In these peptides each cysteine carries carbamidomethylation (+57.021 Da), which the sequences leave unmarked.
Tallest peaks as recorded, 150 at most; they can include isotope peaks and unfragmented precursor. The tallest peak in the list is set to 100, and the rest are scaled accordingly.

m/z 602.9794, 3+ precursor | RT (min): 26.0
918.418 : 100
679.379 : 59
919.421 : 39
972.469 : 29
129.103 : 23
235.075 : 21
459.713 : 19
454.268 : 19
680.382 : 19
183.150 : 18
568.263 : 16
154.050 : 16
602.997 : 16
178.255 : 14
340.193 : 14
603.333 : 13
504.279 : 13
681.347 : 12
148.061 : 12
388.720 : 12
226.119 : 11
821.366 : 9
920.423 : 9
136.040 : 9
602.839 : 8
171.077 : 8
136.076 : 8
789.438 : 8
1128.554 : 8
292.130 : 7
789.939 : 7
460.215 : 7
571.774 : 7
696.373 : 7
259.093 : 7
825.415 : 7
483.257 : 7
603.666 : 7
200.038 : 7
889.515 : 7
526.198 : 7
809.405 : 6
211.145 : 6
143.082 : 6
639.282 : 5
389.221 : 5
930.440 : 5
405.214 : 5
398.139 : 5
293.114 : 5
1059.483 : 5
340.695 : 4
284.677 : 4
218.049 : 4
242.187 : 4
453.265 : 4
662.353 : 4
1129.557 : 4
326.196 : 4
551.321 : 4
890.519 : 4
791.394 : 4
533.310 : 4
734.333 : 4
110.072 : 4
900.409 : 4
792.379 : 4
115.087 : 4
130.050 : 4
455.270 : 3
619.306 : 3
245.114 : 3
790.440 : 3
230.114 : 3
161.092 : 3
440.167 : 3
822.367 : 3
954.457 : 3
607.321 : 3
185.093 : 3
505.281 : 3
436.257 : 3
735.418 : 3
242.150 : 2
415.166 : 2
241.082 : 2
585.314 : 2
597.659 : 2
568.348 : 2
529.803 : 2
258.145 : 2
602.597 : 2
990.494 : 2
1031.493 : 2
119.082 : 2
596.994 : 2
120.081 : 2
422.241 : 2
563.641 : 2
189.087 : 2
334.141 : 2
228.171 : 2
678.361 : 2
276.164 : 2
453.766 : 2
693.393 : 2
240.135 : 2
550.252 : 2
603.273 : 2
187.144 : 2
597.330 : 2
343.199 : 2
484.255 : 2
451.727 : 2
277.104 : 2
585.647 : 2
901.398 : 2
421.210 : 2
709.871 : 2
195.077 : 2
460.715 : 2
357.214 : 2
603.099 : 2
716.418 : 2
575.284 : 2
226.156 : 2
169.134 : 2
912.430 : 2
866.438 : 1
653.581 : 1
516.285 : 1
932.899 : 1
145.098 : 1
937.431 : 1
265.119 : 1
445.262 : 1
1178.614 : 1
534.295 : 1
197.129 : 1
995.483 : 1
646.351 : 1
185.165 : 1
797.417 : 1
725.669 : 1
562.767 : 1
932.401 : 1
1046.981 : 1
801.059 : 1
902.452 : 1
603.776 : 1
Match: KEPVPQPLPSDDTRVE, probability 0.99
Share of listed intensity explained: 49%
Bond coverage: 11 of 15
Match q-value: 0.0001
Organism: Homo sapiens
Precursor neutral mass: 1805.916 Da
Peak identities:
* 130.050 = y1-H2O
* 148.061 = y1
* 169.134 = int PV-CO
* 183.150 = int PL-CO
* 185.093 = int PS
* 197.129 = int PV
* 211.145 = int PL
* 226.119 = int PQ
* 240.135 = b2-H2O
* 258.145 = b2
* 276.164 = b5++
* 340.193 = b6++
* 340.695 = b6++ isotope
* 388.720 = b7++
* 389.221 = b7++ isotope
* 422.241 = int PVPQ
* 436.257 = b4-H2O
* 445.262 = b8++
* 454.268 = b4
* 455.270 = b4 isotope
* 459.713 = y8++
* 460.215 = y8++ isotope
* 460.715 = y8++ 2nd isotope
* 504.279 = y4
* 505.281 = y4 isotope
* 533.310 = b5-H2O
* 534.295 = b5-NH3
* 551.321 = b5
* 619.306 = y5
* 662.353 = b6-NH3
* 679.379 = b6
* 680.382 = b6 isotope
* 734.333 = y6
* 821.366 = y7
* 822.367 = y7 isotope
* 889.515 = b8
* 890.519 = b8 isotope
* 900.409 = y8-H2O
* 901.398 = y8-NH3
* 918.418 = y8
* 919.421 = y8 isotope
* 920.423 = y8 2nd isotope
* 1031.493 = y9
* 1128.554 = y10
* 1129.557 = y10 isotope

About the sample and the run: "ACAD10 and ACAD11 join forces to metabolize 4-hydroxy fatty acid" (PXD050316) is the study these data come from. The biological material was derived from Homo sapiens. The sample: material: cell lysate affinity pull-down; extract: anti-HA pull-down. Proteins were subjected to digestion with Glu-C. Recorded with HCD fragmentation (instrument: Orbitrap Fusion Lumos).